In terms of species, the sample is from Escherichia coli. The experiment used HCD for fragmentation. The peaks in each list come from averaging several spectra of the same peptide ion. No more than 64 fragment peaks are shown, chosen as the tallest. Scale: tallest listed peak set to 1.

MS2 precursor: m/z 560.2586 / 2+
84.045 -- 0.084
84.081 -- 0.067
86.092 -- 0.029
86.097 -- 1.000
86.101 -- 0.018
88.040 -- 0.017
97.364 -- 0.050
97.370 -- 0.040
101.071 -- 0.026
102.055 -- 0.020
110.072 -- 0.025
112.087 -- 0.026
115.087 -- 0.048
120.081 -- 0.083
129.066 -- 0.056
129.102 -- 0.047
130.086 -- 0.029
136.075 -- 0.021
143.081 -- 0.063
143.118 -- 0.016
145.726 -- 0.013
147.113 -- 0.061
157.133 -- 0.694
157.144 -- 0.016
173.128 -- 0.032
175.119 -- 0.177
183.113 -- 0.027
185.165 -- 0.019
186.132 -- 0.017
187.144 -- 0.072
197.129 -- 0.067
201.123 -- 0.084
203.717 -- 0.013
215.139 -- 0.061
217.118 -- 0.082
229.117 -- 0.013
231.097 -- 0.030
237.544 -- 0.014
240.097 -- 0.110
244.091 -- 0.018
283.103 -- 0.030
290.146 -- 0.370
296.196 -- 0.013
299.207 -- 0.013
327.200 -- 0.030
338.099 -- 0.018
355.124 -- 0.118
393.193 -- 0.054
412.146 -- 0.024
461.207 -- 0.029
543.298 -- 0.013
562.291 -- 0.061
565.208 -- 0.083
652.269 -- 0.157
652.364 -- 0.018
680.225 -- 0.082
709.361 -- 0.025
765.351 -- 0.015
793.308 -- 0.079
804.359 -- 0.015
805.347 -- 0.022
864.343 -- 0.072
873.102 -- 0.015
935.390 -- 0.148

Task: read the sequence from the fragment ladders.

The precursor's neutral mass is 1118.503 Da, given m/z 560.2586 and charge 2+.

y ladder as read from the C-terminus, with water plus a proton (19.018) as the base:
y1 175.119: +156.101 = R
y2 290.146: +115.027 = D
y 565.208: +275.062 = a stretch of undetermined residues
y 680.225: +115.017 = D
y 793.308: +113.083 = L/I
y 864.343: +71.035 = A
y 935.390: +71.047 = A
Delta mass, final y ion to intact peptide (MH+): 184.12 = a gap that fits A + L/I (order open)

Result: {184.12}AALD{275.062}DR, incomplete where a mass is shown. I and L are not distinguished.

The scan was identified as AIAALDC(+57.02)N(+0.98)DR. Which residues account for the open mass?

Gap 184.12 -> AI (184.121)
Gap 275.062 -> C(+57.02)N(+0.98) (275.058)
The peptide's calculated mass is 1118.503 Da.

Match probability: 99%
Peak assignments:
m/z 175.119: y1 +R
m/z 290.146: y2 +D
m/z 565.208: y4 +C(+57.02)N(+0.98)
m/z 680.225: y5 +D
m/z 793.308: y6 +L
m/z 864.343: y7 +A
m/z 935.390: y8 +A
m/z 327.200: b4
m/z 157.133: a2
m/z 299.207: a4
m/z 115.087: int AA-CO
m/z 143.081: int AA
m/z 201.123: int LD-CO
m/z 229.117: int LD
m/z 86.097: immonium L/I
m/z 88.040: immonium D
m/z 112.087: immonium R-NH3